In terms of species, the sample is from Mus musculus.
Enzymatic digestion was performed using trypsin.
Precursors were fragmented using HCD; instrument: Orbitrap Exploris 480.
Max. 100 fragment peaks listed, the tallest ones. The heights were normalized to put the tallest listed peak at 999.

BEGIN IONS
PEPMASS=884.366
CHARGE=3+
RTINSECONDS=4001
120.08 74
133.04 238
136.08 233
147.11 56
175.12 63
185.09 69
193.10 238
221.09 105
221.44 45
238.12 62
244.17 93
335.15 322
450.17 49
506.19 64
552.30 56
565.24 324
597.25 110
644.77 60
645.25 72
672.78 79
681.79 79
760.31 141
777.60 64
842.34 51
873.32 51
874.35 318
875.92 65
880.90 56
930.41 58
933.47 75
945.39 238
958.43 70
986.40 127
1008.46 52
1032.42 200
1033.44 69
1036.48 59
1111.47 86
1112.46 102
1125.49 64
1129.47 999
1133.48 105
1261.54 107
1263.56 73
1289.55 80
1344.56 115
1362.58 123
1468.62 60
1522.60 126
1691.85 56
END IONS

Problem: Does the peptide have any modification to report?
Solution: Yes, this peptide has carbamidomethylation on C13 and carbamidomethylation on C21.

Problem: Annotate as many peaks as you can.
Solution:
1129.47,y9
565.24,y9++
335.15,y2
874.35,y6
945.39,y7
133.04,imm. C(cam)
193.10,a2
136.08,imm. Y
1032.42,y8
760.31,y5
986.40,b9
1522.60,b13
1362.58,b12
1344.56,b12-H2O
597.25,y4
1261.54,b11
1133.48,b10
221.09,b2
1112.46,y9-NH3
1111.47,y9-H2O
681.79,b12++
672.78,b12-H2O++
120.08,imm. F
645.25,y10++
958.43,y15++
185.09,int. PS
175.12,y1
880.90,y14-H2O++
873.32,b8
450.17,y3

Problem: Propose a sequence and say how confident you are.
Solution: GYDDMGPHIFQTC(+57.02)PSANYFDC(+57.02)R [very high]

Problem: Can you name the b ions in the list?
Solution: b2, b8, b9, b10, b11, b12 and b13.